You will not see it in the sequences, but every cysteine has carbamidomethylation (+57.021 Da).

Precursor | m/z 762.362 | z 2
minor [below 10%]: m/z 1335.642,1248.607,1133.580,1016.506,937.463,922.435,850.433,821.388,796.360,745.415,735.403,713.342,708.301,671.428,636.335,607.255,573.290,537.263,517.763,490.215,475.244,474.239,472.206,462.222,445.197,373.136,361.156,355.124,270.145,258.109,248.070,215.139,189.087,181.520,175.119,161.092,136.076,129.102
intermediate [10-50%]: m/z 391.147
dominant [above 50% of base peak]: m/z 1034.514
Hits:
1. TSSDVPSDVVSSSTR (confidence 0.99)
Modifications: none | Molecular formula: C60H102N18O28 | Monoisotopic mass: 1522.7111 Da | Intensity explained: 72% | Cleavages seen: 10 of 14 | Protein's organism: Toxoplasma gondii
Ion assignments:
161.092	a2
175.119	y1
189.087	b2
258.109	b3-H2O
373.136	b4-H2O
391.147	b4
462.222	a5
472.206	b5-H2O
490.215	b5
517.763	y10 2+
537.263	y5
636.335	y6
735.403	y7
850.433	y8
937.463	y9
1016.506	y10-H2O
1034.514	y10
1133.580	y11
1248.607	y12
1335.642	y13
Looks chimeric with: VPQDNNQYCSGTTLTGCNEK [z=3] - y5 607.255, y6 708.301, b7 796.360, y7 821.388, y8 922.435

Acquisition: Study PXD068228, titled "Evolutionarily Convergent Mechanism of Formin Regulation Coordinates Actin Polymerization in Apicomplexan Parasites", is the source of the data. The sample derives from Toxoplasma gondii ME49. The sample: strain: ME49; extract: in-gel tryptic digest. The digesting enzyme was trypsin. MS instrument: Orbitrap Eclipse.